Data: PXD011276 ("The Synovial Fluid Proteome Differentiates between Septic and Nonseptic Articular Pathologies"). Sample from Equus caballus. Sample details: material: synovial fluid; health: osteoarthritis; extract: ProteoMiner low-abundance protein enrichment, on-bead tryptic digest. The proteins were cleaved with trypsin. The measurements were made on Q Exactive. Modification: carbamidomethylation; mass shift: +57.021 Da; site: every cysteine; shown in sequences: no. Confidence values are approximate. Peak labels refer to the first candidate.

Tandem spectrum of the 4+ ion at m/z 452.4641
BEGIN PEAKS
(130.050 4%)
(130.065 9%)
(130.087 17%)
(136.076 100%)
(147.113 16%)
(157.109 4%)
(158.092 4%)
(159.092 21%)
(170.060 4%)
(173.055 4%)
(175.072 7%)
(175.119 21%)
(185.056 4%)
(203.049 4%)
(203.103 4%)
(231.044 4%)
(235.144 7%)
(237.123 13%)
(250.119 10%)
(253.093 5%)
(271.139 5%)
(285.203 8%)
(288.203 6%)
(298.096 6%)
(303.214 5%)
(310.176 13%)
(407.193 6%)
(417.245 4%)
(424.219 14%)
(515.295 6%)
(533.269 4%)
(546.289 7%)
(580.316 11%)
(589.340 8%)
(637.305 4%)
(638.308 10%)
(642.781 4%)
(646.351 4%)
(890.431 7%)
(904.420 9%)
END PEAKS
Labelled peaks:
ion	m/z
y1	147.113
y2	310.176
y3	424.219
b2	285.203
b4	515.295
b10^2+	642.781
y1-NH3	130.087
y3-NH3	407.193
int. HD	253.093
int. NGV	271.139
int. CH	298.096
Y immonium	136.076
W immonium	159.092
Interpretation: RKTEWCHDNGVNYK
ID confidence: very high
Mods: only the fixed ones; Elemental formula: C77H115N25O24S